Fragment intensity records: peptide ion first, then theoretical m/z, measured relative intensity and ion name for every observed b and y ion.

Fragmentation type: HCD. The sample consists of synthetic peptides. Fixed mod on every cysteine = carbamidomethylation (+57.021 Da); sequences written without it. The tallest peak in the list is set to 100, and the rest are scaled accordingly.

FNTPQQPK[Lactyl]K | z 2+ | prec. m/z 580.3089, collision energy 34
[
147.11  14% [y1]
262.12  68% [b2]
347.23  12% [y2]
350.70  1% [y5++]
363.17  14% [b3]
399.23  32% [y6++]
444.28  98% [y3]
449.75  9% [y7++]
572.34  11% [y4]
588.28  1% [b5]
700.40  9% [y5]
716.34  1% [b6]
797.45  100% [y6]
813.39  1% [b7]
898.50  29% [y7]
1012.54  7% [y8]
]

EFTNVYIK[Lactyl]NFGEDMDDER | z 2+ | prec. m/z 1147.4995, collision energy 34
[
175.12  84% [y1]
277.12  17% [b2]
304.16  100% [y2]
419.19  26% [y3]
557.21  16% [y9++]
665.26  27% [y5]
966.35  34% [y8]
1227.46  43% [y10]
1427.57  33% [y11]
1540.66  26% [y12]
1703.72  27% [y13]
]

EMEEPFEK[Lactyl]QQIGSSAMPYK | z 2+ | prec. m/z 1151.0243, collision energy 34
[
147.11  25% [y1]
261.09  14% [b2]
310.18  12% [y2]
390.13  9% [b3]
407.23  100% [y3]
477.24  9% [y9++]
538.27  22% [y4]
609.31  8% [y5]
696.34  8% [y6]
783.37  8% [y7]
840.39  49% [y8]
891.94  10% [y15++]
953.48  12% [y9]
1081.53  17% [y10]
1209.59  26% [y11]
1409.71  17% [y12]
1538.75  11% [y13]
1782.87  12% [y15]
]

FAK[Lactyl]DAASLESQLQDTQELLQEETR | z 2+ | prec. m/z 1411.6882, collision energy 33
[
175.12  46% [y1]
405.21  52% [y3]
419.23  61% [b3]
534.25  100% [y4]
534.26  100% [b4]
662.31  89% [y5]
775.39  92% [y6]
888.48  61% [y7]
1246.63  64% [y10]
1361.65  60% [y11]
1489.71  57% [y12]
1602.80  60% [y13]
1817.89  59% [y15]
]

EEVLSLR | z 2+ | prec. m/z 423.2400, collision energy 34
[
175.12  95% [y1]
244.66  1% [y4++]
259.09  18% [b2]
288.20  22% [y2]
375.24  92% [y3]
488.32  100% [y4]
587.39  58% [y5]
716.43  6% [y6]
]

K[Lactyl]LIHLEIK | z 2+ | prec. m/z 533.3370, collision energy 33
[
147.11  78% [y1]
260.20  70% [y2]
282.68  3% [b4++]
314.21  54% [b2]
320.19  5% [y5++]
339.22  3% [b5++]
376.74  6% [y6++]
389.24  18% [y3]
403.74  17% [b6++]
427.29  21% [b3]
433.28  3% [y7++]
502.32  39% [y4]
564.35  33% [b4]
639.38  67% [y5]
677.43  31% [b5]
752.47  92% [y6]
806.48  100% [b6]
865.55  33% [y7]
919.56  22% [b7]
]

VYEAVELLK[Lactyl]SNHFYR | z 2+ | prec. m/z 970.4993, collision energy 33
[
175.12  42% [y1]
263.14  73% [b2]
338.18  17% [y2]
392.18  53% [b3]
463.22  54% [b4]
485.25  19% [y3]
562.29  6% [b5]
622.31  18% [y4]
625.34  5% [y9++]
689.86  5% [y10++]
691.33  7% [b6]
736.35  18% [y5]
774.91  8% [y12++]
804.41  10% [b7]
823.38  72% [y6]
1023.50  91% [y7]
1136.58  81% [y8]
1249.67  62% [y9]
1378.71  100% [y10]
1477.78  40% [y11]
1548.82  21% [y12]
1677.86  15% [y13]
]

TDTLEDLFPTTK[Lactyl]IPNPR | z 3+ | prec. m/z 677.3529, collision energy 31
[
136.59  1% [y2++]
175.12  1% [y1]
217.08  17% [b2]
242.14  6% [y4++]
272.17  13% [y2]
318.13  19% [b3]
386.21  4% [y3]
431.21  3% [b4]
449.26  1% [y7++]
483.27  100% [y4]
548.31  18% [y9++]
560.26  2% [b5]
596.35  29% [y5]
621.85  2% [y10++]
675.28  9% [b6]
774.40  1% [b13++]
788.37  10% [b7]
796.47  15% [y6]
897.52  23% [y7]
935.44  5% [b8]
998.56  11% [y8]
1095.62  29% [y9]
1434.70  1% [b12]
1470.80  1% [y12]
]